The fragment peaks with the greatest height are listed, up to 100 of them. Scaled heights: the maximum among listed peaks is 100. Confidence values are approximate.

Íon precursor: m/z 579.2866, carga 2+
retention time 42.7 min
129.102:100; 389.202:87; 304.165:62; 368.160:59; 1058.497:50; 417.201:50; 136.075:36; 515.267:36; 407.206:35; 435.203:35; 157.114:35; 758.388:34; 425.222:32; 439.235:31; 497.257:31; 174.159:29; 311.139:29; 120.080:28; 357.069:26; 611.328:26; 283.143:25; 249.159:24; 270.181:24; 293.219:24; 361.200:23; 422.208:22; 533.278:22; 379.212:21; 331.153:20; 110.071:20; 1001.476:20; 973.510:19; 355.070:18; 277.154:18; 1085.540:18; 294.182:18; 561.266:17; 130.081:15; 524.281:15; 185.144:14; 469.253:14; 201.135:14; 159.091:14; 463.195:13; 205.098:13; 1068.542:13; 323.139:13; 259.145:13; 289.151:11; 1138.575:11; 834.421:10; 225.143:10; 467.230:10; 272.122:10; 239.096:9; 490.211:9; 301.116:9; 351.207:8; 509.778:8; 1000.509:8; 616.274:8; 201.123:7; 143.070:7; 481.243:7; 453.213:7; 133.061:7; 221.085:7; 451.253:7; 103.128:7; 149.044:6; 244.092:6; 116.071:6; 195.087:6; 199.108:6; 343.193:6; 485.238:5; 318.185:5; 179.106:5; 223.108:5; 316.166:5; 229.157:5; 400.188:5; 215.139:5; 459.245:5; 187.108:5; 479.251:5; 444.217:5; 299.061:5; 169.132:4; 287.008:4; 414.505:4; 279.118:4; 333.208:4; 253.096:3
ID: VGDQFSVMFK
Conf.: firm, 99%
Modified residues: none | Calculated monoisotopic mass: 1156.5587 Da | Mass error: -0.0 ppm | Share of listed intensity explained: 22% | Bond coverage: 8 of 9 | Neutral mass: 1156.559 Da | Residues the ladder does not order: F9-K10
Ion assignments: y2 +FK 294.182 | y3 +M 425.222 | y4 +V 524.281 | y5 +S 611.328 | y6 +F 758.388 | y8 +DQ 1001.476 | y9 +G 1058.497 | b3 +VGD 272.122 | b4 +Q 400.188 | y2-NH3 277.154 | b6-H2O 616.274 | a2 129.102 | GDQ internal 301.116 | imm F 120.080

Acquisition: Protease used: trypsin.